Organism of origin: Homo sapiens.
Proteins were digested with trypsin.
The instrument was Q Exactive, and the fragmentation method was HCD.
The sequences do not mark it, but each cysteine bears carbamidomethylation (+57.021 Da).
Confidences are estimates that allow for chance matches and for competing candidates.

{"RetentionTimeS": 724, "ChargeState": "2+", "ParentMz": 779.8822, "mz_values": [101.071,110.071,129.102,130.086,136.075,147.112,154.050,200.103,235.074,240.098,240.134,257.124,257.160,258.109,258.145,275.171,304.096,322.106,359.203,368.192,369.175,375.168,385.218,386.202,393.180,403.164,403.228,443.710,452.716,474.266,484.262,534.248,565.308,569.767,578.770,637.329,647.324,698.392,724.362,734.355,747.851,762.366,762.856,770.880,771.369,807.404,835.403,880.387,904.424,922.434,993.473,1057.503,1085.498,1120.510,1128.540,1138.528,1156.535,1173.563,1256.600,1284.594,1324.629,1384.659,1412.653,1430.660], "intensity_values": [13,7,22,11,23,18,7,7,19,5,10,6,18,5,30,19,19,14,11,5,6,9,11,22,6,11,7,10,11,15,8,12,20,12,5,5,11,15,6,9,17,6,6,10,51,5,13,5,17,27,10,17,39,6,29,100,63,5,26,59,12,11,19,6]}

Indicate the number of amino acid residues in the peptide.
Peptide length = 14 residues.

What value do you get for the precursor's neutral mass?
The m/z less the proton mass (1.00728), all multiplied by 2, is 1557.750 Da.

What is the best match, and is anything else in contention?
* RAAGQYSTSYAQQK (0.99)

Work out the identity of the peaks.
* 1138.528 = b11-H2O
* 1156.535 = b11
* 1284.594 = b12
* 771.369 = precursor-NH3++
* 1085.498 = b10
* 258.145 = y2-NH3
* 1128.540 = a11
* 922.434 = b9
* 1256.600 = a12
* 136.075 = Y immonium
* 386.202 = y3-NH3
* 129.102 = y1-H2O
* 275.171 = y2
* 1412.653 = b13
* 147.112 = y1
* 257.160 = y2-H2O
* 1057.503 = a10
* 904.424 = b9-H2O
* 474.266 = y4
* 101.071 = Q immonium
* 835.403 = b8
* 569.767 = b11-H2O++
* 534.248 = b10-H2O++
* 1384.659 = a13
* 130.086 = y1-NH3
* 452.716 = b9-H2O++
* 647.324 = b6
* 385.218 = y3-H2O
* 770.880 = precursor-H2O++
* 734.355 = b7
* 484.262 = b5
* 403.228 = y3
* 200.103 = internal-AQ
* 257.124 = internal-QQ
* 724.362 = y6
* 578.770 = b11++
* 807.404 = y7-H2O
* 637.329 = y5

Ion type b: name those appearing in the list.
b5, b6, b7, b8, b9, b10, b11, b12 and b13.

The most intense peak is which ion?
The identity of the m/z 1138.528 peak is b11-H2O: the first 11 residues (RAAGQYSTSYA), charge 1+ after loss of water.

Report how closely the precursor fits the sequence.
That is an error of -2.4 ppm, since the calculated m/z is 779.8841.